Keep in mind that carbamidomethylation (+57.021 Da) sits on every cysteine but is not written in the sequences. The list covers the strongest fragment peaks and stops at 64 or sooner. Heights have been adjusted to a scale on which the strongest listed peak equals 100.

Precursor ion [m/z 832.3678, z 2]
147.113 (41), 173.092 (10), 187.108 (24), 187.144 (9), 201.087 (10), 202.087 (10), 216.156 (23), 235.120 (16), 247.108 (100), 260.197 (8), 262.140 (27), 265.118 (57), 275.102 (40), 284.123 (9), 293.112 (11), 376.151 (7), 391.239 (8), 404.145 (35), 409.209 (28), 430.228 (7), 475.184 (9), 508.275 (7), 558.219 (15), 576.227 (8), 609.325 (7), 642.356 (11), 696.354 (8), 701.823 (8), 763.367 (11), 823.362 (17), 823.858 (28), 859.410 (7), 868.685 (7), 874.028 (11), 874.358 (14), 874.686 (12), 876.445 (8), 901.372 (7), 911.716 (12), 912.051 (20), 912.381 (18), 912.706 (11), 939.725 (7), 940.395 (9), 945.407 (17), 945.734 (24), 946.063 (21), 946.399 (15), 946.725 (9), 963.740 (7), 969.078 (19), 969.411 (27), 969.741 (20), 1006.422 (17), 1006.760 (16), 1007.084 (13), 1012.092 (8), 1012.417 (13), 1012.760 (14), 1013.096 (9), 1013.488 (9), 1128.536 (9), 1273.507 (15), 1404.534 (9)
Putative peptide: EDQYDHLDAADMLK
Match probability: 99%
Modifications: none; Formula: C70H106N18O27S; Cleavages seen: 6 of 13; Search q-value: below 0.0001; Species: Bos taurus; Observed mass: 1662.721 Da; Residues whose order the peaks leave open: E1-Y4, D5-H6, D8-D11
Identified fragments: 147.113: y1, 260.197: y2, 391.239: y3, 701.823: y12-NH3^2+, 763.367: y7, 823.362: prec-H2O^2+, 823.858: prec-NH3^2+, 859.410: y8-NH3, 876.445: y8, 901.372: b7, 1128.536: y10, 1273.507: b11, 1404.534: b12

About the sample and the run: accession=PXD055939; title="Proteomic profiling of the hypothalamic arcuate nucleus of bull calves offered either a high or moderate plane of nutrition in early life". The sample was obtained from Bos taurus. Experimental condition: material: hypothalamic arcuate nucleus. The peptides come from proteins digested with trypsin. Mass spectrometer Q Exactive HF, fragmentation HCD.